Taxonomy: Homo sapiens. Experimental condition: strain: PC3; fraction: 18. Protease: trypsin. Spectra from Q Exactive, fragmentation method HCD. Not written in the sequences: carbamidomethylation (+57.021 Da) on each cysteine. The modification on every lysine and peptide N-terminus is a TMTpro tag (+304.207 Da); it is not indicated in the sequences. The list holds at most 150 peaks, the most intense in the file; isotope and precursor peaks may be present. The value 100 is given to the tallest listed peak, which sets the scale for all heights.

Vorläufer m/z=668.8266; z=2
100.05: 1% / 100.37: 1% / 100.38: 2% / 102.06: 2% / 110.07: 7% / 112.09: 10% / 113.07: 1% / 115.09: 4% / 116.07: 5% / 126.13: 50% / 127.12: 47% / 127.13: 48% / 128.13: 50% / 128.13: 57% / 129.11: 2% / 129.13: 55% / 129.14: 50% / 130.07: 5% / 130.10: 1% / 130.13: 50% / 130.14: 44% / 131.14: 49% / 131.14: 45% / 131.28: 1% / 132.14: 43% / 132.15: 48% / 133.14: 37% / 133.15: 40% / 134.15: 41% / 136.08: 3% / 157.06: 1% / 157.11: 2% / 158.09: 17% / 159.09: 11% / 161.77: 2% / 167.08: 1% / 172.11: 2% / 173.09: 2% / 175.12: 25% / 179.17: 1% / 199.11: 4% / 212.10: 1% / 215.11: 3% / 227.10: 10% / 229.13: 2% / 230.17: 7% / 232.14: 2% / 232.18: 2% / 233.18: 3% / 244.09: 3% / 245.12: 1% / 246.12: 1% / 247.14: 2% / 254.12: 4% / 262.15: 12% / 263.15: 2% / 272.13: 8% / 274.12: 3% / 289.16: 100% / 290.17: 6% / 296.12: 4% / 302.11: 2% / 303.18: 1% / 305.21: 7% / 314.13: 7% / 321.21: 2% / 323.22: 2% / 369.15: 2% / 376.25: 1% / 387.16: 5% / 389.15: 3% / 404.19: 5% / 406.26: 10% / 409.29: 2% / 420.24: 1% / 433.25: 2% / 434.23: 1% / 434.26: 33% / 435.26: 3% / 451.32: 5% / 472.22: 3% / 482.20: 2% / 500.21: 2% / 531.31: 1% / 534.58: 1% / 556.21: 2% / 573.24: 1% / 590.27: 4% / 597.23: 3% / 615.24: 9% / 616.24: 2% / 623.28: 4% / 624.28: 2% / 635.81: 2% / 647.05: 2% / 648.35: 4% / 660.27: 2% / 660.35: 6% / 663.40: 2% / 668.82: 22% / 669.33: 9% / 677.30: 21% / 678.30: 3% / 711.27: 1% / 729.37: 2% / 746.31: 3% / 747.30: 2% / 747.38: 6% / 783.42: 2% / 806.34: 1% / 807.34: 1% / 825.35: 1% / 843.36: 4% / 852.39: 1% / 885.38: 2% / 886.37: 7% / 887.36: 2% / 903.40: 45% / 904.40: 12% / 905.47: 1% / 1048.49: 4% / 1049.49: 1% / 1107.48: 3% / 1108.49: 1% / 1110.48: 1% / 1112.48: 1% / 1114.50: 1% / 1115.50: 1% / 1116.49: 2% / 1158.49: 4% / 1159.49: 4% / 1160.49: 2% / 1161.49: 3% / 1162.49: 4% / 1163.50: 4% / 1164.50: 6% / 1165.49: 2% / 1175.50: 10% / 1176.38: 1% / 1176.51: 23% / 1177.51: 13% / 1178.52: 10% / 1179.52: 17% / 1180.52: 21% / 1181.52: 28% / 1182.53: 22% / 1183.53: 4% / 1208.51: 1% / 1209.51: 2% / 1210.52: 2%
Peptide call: EPESWDGGR
Probability: 99%
Calculated monoisotopic mass: 1335.6380 Da | Measured neutral mass: 1335.639 Da
Peak assignments:
102.06	imm E
112.09	imm R-NH3
126.13	tag reporter
127.12	tag reporter
127.13	tag reporter
128.13	tag reporter
128.13	tag reporter
129.11	imm R
129.13	tag reporter
129.14	tag reporter
130.13	tag reporter
130.14	tag reporter
131.14	tag reporter
131.14	tag reporter
132.14	tag reporter
132.15	tag reporter
133.14	tag reporter
133.15	tag reporter
134.15	tag reporter
157.11	y1-H2O
158.09	y1-NH3
159.09	imm W
175.12	y1
199.11	internal PE-CO
215.11	y2-NH3
227.10	internal PE
232.14	y2
246.12	internal SW-CO
272.13	y3-NH3
274.12	internal SW
289.16	y3
290.17	y3 isotope
296.12	internal PES-H2O
302.11	internal WD
305.21	cleaved tag
314.13	internal PES
387.16	y4-NH3
389.15	internal SWD
404.19	y4
406.26	a1
434.26	b1
435.26	b1 isotope
500.21	internal PESW
531.31	b2
573.24	y5-NH3
590.27	y5
615.24	internal PESWD
616.24	internal PESWD isotope
660.27	y6-NH3
660.35	b3
668.82	prec 2+
669.33	prec 2+ isotope
677.30	y6
678.30	y6 isotope
729.37	b4-H2O
747.38	b4
806.34	y7
807.34	y7 isotope
885.38	y8-H2O
886.37	y8-NH3
903.40	y8
904.40	y8 isotope
1048.49	b6
1049.49	b6 isotope